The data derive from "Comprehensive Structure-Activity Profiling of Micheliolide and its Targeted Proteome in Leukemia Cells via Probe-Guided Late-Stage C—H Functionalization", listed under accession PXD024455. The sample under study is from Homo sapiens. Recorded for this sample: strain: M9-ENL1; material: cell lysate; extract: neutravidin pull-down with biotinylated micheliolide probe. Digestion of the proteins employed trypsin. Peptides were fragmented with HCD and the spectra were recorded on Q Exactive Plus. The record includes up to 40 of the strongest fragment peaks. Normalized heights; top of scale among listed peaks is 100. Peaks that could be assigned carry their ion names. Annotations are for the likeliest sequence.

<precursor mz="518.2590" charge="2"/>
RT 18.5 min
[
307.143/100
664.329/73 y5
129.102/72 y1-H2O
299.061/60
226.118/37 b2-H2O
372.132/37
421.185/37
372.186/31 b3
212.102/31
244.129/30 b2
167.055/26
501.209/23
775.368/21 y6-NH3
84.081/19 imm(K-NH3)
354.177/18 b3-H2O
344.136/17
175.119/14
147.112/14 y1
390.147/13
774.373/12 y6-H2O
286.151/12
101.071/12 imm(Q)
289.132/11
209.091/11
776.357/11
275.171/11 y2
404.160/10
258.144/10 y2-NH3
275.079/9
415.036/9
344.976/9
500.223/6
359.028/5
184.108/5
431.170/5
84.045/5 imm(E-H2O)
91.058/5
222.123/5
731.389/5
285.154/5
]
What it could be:
1) DKQPYEQK (prob. 99%)
PTMs: none; Formula: C45H70N12O16; Calculated monoisotopic mass: 1034.5033 Da; Matched intensity: 43%; Bonds covered: 4 of 7; Protein: High mobility group protein B2 (HMGB2, P26583); Location: 140-147; Taxon: Homo sapiens; Measured neutral mass: 1034.503 Da; Order not fixed by the main ion series: D1-K2, P4-E6